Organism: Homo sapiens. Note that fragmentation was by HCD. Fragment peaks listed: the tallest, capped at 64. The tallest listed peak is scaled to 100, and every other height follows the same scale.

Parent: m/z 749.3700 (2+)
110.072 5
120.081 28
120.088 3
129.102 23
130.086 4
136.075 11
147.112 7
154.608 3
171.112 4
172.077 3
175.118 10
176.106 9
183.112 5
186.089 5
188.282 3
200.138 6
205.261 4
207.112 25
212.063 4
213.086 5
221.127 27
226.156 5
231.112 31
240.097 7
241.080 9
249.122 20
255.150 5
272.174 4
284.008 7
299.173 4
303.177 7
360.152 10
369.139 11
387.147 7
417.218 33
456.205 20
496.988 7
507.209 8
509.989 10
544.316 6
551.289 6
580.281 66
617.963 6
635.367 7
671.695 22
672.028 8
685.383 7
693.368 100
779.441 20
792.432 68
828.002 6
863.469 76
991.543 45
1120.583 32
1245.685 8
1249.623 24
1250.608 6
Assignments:
F immonium 120.08
Y immonium 136.08
int AV 171.11
y1 175.12
a2 221.13
b2-18 231.11
b2 249.12
int QAV 299.17
y2 303.18
b3-18 360.15
int EEQ-18 369.14
int EEQ 387.15
y3 417.22
b4 507.21
y4 580.28
y5 693.37
y6 792.43
y7 863.47
y8 991.54
y9 1120.58
y10 1249.62
Peptide matches:
* FTEEQAVLYNQR (firm)
Mods: none; Error: -0.3 ppm; Intensity explained: 68%; Bonds covered: 10 of 11; Protein: Signal recognition particle subunit SRP68 (SRP68, Q9UHB9); Precursor neutral mass: 1496.725 Da; Order taken from the database: F1-T2